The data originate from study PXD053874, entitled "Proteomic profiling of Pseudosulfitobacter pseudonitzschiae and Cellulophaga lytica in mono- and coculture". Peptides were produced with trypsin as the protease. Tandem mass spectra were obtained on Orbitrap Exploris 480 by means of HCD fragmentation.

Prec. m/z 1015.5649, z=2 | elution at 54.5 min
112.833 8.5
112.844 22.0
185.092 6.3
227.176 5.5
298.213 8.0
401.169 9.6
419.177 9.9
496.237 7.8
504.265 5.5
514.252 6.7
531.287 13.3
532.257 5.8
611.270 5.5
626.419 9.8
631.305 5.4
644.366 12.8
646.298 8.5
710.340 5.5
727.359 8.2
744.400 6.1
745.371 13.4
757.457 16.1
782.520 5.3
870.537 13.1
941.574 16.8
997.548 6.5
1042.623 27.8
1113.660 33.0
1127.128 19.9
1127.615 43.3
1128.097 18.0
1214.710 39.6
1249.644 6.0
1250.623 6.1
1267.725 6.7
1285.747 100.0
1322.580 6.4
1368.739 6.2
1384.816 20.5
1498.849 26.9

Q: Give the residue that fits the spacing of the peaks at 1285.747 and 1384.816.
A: The step is 99.069; valine (V) has residue mass 99.068 and matches it.

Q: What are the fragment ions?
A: 531.287 y(4); 644.366 y(5) +L; 757.457 y(6) +L; 870.537 y(7) +I; 941.574 y(8) +A; 1042.623 y(9) +T; 1113.660 y(10) +A; 1214.710 y(11) +T; 1285.747 y(12) +A; 1384.816 y(13) +V; 1498.849 y(14) +N; 419.177 b(4); 532.257 b(5) +L; 646.298 b(6) +N; 745.371 b(7) +V; 1267.725 y(12)-H2O; 185.092 b(2)-H2O; 401.169 b(4)-H2O; 514.252 b(5)-H2O; 727.359 b(7)-H2O; 1368.739 b(14)-H2O; 504.265 a(5); 227.176 int(IL); 298.213 int(AIL)

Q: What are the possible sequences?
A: TTESLNVATATAILLNEIR [0.99]

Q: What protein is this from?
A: tRNA/rRNA methyltransferase (SpoU) (Celly_0648, F0RB81, Cellulophaga lytica), residues 221 to 239.

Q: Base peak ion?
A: The m/z 1285.747 peak is y(12), meaning the last 12 residues (ATATAILLNEIR), charge 1+.